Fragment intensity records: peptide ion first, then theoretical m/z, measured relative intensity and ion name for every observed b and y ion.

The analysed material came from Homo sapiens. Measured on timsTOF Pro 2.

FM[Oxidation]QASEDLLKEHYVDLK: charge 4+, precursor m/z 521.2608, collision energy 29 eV
295.111;382 "b2"
452.232;436 "y7^2"
516.280;537 "y8^2"
572.822;664 "y9^2"
629.364;959 "y10^2"
637.356;449 "y5"
686.877;603 "y11^2"
751.398;342 "y12^2"
774.414;999 "y6"
794.914;557 "y13^2"
825.308;496 "b7"
903.457;355 "y7"
1144.636;375 "y9"

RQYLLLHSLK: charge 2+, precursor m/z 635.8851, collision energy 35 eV
285.167;671 "b2"
347.229;445 "y3"
484.288;999 "y4"
561.314;387 "b4"
597.372;430 "y5"
674.398;328 "b5"
787.482;510 "b6"
924.541;292 "b7"

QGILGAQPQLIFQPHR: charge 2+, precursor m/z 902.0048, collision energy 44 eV
299.171;882 "b3"
409.231;935 "y3"
412.255;468 "b4"
537.289;957 "y4"
540.314;500 "b6"
668.373;680 "b7"
684.358;627 "y5"
797.442;861 "y6"
893.484;850 "b9"
1135.637;999 "y9"
1391.754;213 "y12"

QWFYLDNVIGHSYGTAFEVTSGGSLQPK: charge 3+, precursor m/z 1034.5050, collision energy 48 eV
244.166;405 "y2"
315.145;662 "b2"
372.224;999 "y3"
462.214;527 "b3"
485.308;417 "y4"
625.277;325 "b4"
625.325;368 "y12^2"
629.362;533 "y6"
686.383;576 "y7"
687.336;257 "b11^2"
738.361;539 "b5"
773.415;588 "y8"
821.410;607 "y16^2"
853.388;435 "b6"
864.926;288 "y17^2"
874.463;680 "y9"
926.936;533 "b16^2"
933.455;466 "y18^2"
961.966;638 "y19^2"
973.531;619 "y10"
1018.508;417 "y20^2"
1064.992;478 "b18^2"
1102.574;368 "y11"
1125.063;447 "y22^2"
1165.050;496 "b20^2"
1182.577;864 "y23^2"
1249.642;300 "y12"
1320.651;380 "y25^2"
1373.664;368 "b11"
1394.185;496 "y26^2"
1421.727;521 "y14"
1478.749;208 "y15"
1641.812;288 "y16"

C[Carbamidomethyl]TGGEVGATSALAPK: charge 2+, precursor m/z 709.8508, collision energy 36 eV
315.203;999 "y3"
319.107;873 "b3"
428.287;571 "y4"
505.171;588 "b5"
586.356;839 "y6"
604.240;638 "b6"
661.261;663 "b7"
687.404;856 "y7"
732.298;227 "b8"
758.441;395 "y8"
815.462;856 "y9"
914.531;420 "y10"
1100.595;588 "y12"
1157.616;982 "y13"
1175.536;479 "b13"

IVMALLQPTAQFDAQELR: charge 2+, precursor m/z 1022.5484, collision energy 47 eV
344.200;520 "b3"
415.237;457 "b4"
417.246;640 "y3"
528.321;422 "b5"
545.304;520 "y4"
616.341;788 "y5"
641.405;556 "b6"
731.368;563 "y6"
769.464;999 "b7"
878.437;141 "y7"
1006.495;218 "y8"
1038.602;331 "b10"
1077.532;577 "y9"
1178.580;331 "y10"
1275.633;718 "y11"
1403.691;331 "y12"
1516.775;345 "y13"
1629.859;274 "y14"

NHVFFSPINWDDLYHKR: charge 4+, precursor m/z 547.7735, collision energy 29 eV
351.178;674 "b3"
498.246;699 "b4"
566.780;739 "y8^2"
603.336;471 "y4"
623.802;536 "y9^2"
645.314;422 "b5"
716.420;495 "y5"
728.870;999 "y11^2"
732.346;528 "b6"
831.447;374 "y6"
946.474;414 "y7"
1132.553;439 "y8"

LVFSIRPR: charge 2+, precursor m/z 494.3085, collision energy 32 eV
541.357;236 "y4"
628.389;304 "y5"
716.445;410 "b6"
775.457;999 "y6"
874.526;188 "y7"

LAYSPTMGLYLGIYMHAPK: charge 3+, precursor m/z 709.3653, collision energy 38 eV
348.192;778 "b3"
435.224;607 "b4"
452.262;417 "y4"
583.302;474 "y5"
596.813;341 "y10^2"
633.324;550 "b6"
681.866;468 "y12^2"
746.365;506 "y6"
747.386;708 "y13^2"
764.365;398 "b7"
797.910;588 "y14^2"
821.386;164 "b8"
846.436;999 "y15^2"
859.449;297 "y7"
889.952;569 "y16^2"
906.447;373 "b16^2"
916.471;544 "y8"
934.470;411 "b9"
971.484;354 "y17^2"
990.492;278 "b18^2"
1007.002;752 "y18^2"
1029.555;348 "y9"
1192.618;360 "y10"
1305.702;259 "y11"
1362.724;240 "y12"
1493.764;70 "y13"

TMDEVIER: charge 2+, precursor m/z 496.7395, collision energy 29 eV
233.095;295 "b2"
348.122;400 "b3"
417.246;553 "y3"
516.314;557 "y4"
645.357;410 "y5"
760.384;999 "y6"
891.424;391 "y7"

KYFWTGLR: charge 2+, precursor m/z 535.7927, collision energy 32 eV
292.166;105 "b2"
345.224;117 "y3"
439.234;107 "b3"
446.272;173 "y4"
625.313;104 "b4"
632.352;423 "y5"
779.420;999 "y6"
896.466;97 "b7"
942.483;719 "y7"

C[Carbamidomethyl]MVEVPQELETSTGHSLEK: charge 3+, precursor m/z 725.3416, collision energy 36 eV
292.078;639 "b2"
307.169;33 "y5^2"
391.147;390 "b3"
429.719;345 "y8^2"
476.271;252 "y4"
480.243;293 "y9^2"
520.189;642 "b4"
601.307;316 "y11^2"
613.330;152 "y5"
619.258;245 "b5"
670.352;305 "y6"
716.311;390 "b6"
729.857;308 "y13^2"
771.400;487 "y7"
778.384;817 "y14^2"
827.918;739 "y15^2"
844.369;308 "b7"
849.877;33 "b15^2"
858.432;509 "y8"
892.439;999 "y16^2"
893.393;386 "b16^2"
941.973;368 "y17^2"
949.935;67 "b17^2"
959.479;394 "y9"
973.412;345 "b8"
1007.494;238 "y18^2"
1014.456;197 "b18^2"
1086.496;212 "b9"
1088.522;320 "y10"
1201.606;208 "y11"
1215.538;93 "b10"
1330.649;401 "y12"
1458.707;175 "y13"

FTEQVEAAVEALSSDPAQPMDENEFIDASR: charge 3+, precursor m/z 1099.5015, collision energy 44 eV
262.151;251 "y2"
333.188;271 "y3"
448.215;591 "y4"
506.225;278 "b4"
561.299;611 "y5"
605.293;232 "b5"
708.367;268 "y6"
712.312;999 "y12^2"
734.336;166 "b6"
776.341;431 "y13^2"
805.373;571 "b7"
837.410;235 "y7"
860.386;865 "y15^2"
876.410;385 "b8"
917.899;202 "y16^2"
951.453;366 "y8"
961.415;124 "y17^2"
975.478;650 "b9"
1004.931;646 "y18^2"
1061.473;584 "y19^2"
1080.496;408 "y9"
1096.992;186 "y20^2"
1104.521;290 "b10"
1161.513;294 "y21^2"
1175.558;206 "b11"
1195.523;281 "y10"
1211.047;431 "y22^2"
1246.566;88 "y23^2"
1288.642;323 "b12"
1326.563;176 "y11"
1375.674;225 "b13"
1396.140;69 "y26^2"
1423.616;545 "y12"
1551.674;173 "y13"
1577.733;245 "b15"
1622.712;82 "y14"

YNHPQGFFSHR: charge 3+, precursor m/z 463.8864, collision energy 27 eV
399.210;756 "y3"
415.172;697 "b3"
488.243;999 "y8^2"
546.278;722 "y4"
693.347;445 "y5"
697.305;428 "b6"
750.368;798 "y6"
844.374;932 "b7"
878.427;747 "y7"
975.480;479 "y8"